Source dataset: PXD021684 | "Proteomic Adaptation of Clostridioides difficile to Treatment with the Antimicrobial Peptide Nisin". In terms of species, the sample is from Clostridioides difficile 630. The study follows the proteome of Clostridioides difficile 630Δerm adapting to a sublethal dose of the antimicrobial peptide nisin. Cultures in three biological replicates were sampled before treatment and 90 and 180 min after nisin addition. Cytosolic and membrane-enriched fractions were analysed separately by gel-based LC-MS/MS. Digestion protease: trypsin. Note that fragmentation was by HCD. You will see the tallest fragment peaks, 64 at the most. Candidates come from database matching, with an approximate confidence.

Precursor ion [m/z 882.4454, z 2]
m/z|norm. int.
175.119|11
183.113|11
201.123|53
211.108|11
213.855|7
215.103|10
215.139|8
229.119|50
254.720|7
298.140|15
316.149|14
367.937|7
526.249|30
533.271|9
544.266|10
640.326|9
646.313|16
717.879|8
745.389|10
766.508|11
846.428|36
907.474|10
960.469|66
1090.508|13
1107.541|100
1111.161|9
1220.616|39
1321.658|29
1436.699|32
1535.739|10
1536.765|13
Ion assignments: 175.119 y1 +R; 646.313 y5; 745.389 y6 +V; 846.428 y7 +T; 960.469 y8 +N; 1107.541 y9 +F; 1220.616 y10 +L; 1321.658 y11 +T; 1436.699 y12 +D; 229.119 b2 +EV; 544.266 b5 +VDT; 1090.508 y9-17; 211.108 b2-18; 526.249 b5-18; 201.123 a2; 215.103 internal VD; 215.139 internal TL; 298.140 internal VDT-18; 316.149 internal VDT
Suggested sequence: EVVDTLFNTVNDIER
P(correct): 99%
Modified residues: none | Elemental formula: C76H122N20O28 | Calculated monoisotopic mass: 1762.8737 Da | Precursor mass error: +1.4 ppm | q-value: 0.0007 | From protein: Sodium:phosphate symporter (CD630_32860, Q180D0) | Residues: 405-419 | Taxon: Clostridioides difficile | Measured neutral mass: 1762.876 Da | Residues whose order the peaks leave open: E1-V2, N11-E14